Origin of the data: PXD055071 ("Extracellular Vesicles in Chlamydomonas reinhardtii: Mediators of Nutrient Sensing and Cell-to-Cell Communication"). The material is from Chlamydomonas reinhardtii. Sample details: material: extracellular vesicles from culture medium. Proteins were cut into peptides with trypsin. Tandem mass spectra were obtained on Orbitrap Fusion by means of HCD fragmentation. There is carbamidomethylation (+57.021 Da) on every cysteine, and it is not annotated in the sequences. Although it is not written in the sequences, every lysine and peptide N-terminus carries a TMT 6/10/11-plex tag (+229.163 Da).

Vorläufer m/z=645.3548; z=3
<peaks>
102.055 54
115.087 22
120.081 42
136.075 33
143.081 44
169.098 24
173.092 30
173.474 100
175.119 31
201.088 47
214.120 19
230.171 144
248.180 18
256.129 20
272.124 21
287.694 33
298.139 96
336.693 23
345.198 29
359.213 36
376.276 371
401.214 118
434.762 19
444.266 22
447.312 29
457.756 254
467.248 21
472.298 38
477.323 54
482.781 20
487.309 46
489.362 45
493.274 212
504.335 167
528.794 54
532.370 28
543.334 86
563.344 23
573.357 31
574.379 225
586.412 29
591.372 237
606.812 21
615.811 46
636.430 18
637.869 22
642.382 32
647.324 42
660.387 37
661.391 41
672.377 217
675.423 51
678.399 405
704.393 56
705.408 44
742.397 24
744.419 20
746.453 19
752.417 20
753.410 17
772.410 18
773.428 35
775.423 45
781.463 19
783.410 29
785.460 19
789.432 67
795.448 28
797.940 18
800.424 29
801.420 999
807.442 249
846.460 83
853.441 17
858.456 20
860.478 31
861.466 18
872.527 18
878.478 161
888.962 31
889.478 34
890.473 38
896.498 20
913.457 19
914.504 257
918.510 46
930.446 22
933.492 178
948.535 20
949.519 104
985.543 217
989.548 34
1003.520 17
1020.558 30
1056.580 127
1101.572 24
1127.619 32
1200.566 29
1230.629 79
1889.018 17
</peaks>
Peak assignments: 376.276 y1 | 504.335 y2 | 591.372 y3 | 678.399 y4 | 807.442 y5 | 878.478 y6 | 949.519 y7 | 1020.558 y8 | 359.213 b1 | 472.298 b2 | 543.334 b3 | 672.377 b4 | 801.420 b5 | 914.504 b6 | 985.543 b7 | 1056.580 b8 | 1127.619 b9 | 487.309 y2-17 | 573.357 y3-18 | 660.387 y4-18 | 789.432 y5-18 | 1003.520 y8-17 | 783.410 b5-18 | 896.498 b6-18 | 773.428 a5 | 115.087 int(AA-28) | 143.081 int(AA) | 173.092 int(AE-28) | 201.088 int(AE) | 214.120 int(AAA) | 272.124 int(AAE) | 102.055 Imm-E | 230.171 intact tag
Peptide: ELAEELAAAESSQK
Probability correct: 0.99
Also possible: none
Molecular formula: C77[13C]8H142N18[15N]2O30
Calculated monoisotopic mass: 1933.0410 Da
Matched intensity: 59%
Protein: Coenzyme Q-binding protein COQ10 START domain-containing protein (CHLRE_09g400627v5, A0A2K3DEZ2)
Protein positions: 246-259
Protein's organism: Chlamydomonas reinhardtii
Order taken from the database: none